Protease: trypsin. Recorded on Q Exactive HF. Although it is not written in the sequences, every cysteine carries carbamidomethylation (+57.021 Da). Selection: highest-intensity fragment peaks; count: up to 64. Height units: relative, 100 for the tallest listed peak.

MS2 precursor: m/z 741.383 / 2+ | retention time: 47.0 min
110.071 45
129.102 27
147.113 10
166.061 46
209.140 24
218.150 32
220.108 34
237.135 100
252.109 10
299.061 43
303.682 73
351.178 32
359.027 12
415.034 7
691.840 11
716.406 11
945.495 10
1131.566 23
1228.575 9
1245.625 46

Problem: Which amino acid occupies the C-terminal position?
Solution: Lysine, i.e. K.

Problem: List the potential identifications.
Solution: VHNWNDLTNAVAK (prob. 90%)

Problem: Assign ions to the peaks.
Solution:
b2+: 237.135
y11+: 1245.625
imm(H): 110.071
b3+: 351.178
y2+: 218.150
y1-H2O+: 129.102
a2+: 209.140
y10+: 1131.566
y12++: 691.840
y1+: 147.113
internal-HN: 252.109
y9+: 945.495

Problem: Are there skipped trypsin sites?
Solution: No, none.

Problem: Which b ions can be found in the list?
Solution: b2 and b3.

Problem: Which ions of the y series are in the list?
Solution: y1, y2, y9, y10, y11 and y12.

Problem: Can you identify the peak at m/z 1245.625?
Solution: What appears at m/z 1245.625 is y11+, namely the last 11 residues (NWNDLTNAVAK), charge 1+.